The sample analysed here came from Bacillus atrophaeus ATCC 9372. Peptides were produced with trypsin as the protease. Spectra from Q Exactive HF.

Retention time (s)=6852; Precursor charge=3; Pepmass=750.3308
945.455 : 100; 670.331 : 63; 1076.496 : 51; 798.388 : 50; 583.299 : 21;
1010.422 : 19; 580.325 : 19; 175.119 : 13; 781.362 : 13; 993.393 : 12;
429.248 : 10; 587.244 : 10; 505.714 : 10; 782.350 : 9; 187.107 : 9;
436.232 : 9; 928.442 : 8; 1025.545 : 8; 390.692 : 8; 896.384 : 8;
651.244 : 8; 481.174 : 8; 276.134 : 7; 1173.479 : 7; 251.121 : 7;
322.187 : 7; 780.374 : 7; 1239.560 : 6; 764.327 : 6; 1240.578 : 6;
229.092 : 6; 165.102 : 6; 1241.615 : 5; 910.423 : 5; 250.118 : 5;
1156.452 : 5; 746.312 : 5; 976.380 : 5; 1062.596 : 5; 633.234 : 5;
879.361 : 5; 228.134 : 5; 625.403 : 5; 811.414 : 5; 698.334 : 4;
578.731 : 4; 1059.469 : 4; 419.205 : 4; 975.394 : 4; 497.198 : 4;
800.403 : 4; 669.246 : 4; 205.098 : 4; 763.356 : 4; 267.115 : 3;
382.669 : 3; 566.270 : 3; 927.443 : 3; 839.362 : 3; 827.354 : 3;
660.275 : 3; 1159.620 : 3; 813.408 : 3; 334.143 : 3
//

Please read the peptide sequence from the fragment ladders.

Precursor record: m/z 750.3308 | charge 3+ | neutral mass 2247.971 Da.

y ions: C-terminus first, starting mass water plus a proton (19.018):
y1 175.119: +156.101 = R
y2 322.187: +147.068 = F
y3 436.232: +114.045 = N
y4 583.299: +147.067 = F
y5 670.331: +87.032 = S
y6 798.388: +128.057 = Q
y7 945.455: +147.067 = F
y8 1076.496: +131.041 = M
y9 1239.560: +163.064 = Y
MH+ exceeds the last y ion by 1009.42, corresponding to residues left unassigned

b ions read from the N-terminal end; the starting point is a proton (1.007):
b2 205.098: +204.091 = a gap (could be F + G, in either order)
b3 334.143: +129.045 = E
b4 481.174: +147.031 = M(+15.99)
b6 669.246: +188.072 = a gap (could be G + M, or S + T, in either order)
b8 896.384: +227.138 = a gap (could be A + R, or L/I + N, or Q + V, in either order)
b9 1010.422: +114.038 = N
b10 1173.479: +163.057 = Y

Putting the steps together: [204.091]EM(ox)[188.072][227.138]NYMFQSFNFR. This is not a full sequence.

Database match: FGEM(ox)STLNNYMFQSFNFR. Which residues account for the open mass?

Gap 204.091 -> FG (204.090)
Gap 188.072 -> ST (188.080)
Gap 227.138 -> LN (227.127)
The whole peptide comes to 2247.972 Da, against 2247.971 measured.

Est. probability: 0.99
Ions assigned:
y1	175.119
b2	205.098
int LN	228.134
int NN	229.092
int FQ	276.134
y2	322.187
b3	334.143
y6-H2O++	390.692
y3-NH3	419.205
y3	436.232
b4	481.174
y4-NH3	566.270
y4	583.299
b6-H2O	651.244
b6	669.246
y5	670.331
b7-H2O	764.327
y6-H2O	780.374
y6-NH3	781.362
y6	798.388
b8-NH3	879.361
b8	896.384
y7-H2O	927.443
y7-NH3	928.442
y7	945.455
b9-NH3	993.393
b9	1010.422
y8-NH3	1059.469
y8	1076.496
b10-NH3	1156.452
b10	1173.479
y9	1239.560